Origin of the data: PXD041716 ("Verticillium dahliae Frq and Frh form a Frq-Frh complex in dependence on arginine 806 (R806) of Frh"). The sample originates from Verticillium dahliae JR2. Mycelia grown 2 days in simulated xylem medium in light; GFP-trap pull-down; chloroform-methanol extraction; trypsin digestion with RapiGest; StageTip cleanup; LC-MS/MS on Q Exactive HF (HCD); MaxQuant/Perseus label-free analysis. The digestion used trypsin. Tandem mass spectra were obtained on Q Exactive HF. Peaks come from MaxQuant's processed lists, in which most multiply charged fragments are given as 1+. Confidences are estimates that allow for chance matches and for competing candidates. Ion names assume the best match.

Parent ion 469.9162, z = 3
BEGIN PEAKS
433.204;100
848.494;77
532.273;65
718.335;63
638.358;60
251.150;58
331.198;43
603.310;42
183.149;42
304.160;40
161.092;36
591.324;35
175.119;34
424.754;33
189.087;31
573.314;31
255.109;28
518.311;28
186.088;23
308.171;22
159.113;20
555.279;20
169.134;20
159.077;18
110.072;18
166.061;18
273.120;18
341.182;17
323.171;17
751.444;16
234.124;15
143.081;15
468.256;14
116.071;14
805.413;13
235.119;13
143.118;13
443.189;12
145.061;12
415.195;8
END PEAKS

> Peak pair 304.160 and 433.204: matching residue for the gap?
With a residue mass of 129.043, glutamate (E) matches the gap of 129.044.

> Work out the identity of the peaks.
175.12 (y1); 304.16 (y2); 433.20 (y3); 532.27 (y4); 603.31 (y5); 718.34 (y6); 251.15 (b2); 591.32 (b6); 805.41 (b8); 415.20 (y3-H2O); 573.31 (b6-H2O); 145.06 (int(GS)); 235.12 (int(HP)); 341.18 (int(PVGS)); 555.28 (int(PVGSVD)); 110.07 (immonium H)

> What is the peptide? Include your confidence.
IHPVGSVDAVEER
Certainty: high

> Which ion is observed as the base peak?
m/z 433.204, ion y3, the last 3 residues (EER), charge 1+.

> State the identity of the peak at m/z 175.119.
m/z 175.119 is identified as y1, representing the last residue (R), charge 1+.

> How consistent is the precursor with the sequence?
The m/z calculates to 469.9124, so the error is +8.1 ppm.